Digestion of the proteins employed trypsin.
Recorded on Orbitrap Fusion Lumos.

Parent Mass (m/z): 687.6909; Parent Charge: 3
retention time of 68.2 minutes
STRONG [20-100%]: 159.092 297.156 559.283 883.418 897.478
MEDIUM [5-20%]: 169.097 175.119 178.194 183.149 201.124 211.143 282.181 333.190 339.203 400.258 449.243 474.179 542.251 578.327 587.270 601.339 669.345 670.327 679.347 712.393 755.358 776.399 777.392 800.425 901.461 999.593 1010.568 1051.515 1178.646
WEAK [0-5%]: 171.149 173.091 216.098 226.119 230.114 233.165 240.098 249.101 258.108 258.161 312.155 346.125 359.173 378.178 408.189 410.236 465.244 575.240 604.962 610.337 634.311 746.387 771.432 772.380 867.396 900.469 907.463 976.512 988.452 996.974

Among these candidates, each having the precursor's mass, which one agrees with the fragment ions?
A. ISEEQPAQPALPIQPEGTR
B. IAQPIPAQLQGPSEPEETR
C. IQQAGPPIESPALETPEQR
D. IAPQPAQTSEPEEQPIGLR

A. Match counts for b and y ions: 13 for A, 2 for B, 1 for C and 4 for D.

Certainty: confident
Fragment matches:
169.097: int. PA
175.119: y1
183.149: int. LP-CO
201.124: b2
211.143: int. LP
226.119: int. QP
230.114: int. EQ-CO
240.098: int. EQ-H2O
258.108: int. EQ
258.161: y2-H2O
282.181: int. PAL
297.156: int. QPA
312.155: b3-H2O
333.190: y3
339.203: int. PIQ
346.125: int. SEE
449.243: y8++
465.244: int. PAQPA
542.251: y5-NH3
559.283: y5
578.327: int. PAQPAL
587.270: b5
670.327: y6-NH3
755.358: b7
800.425: y7
883.418: b8
897.478: y8
1010.568: y9
1051.515: b10
1178.646: y11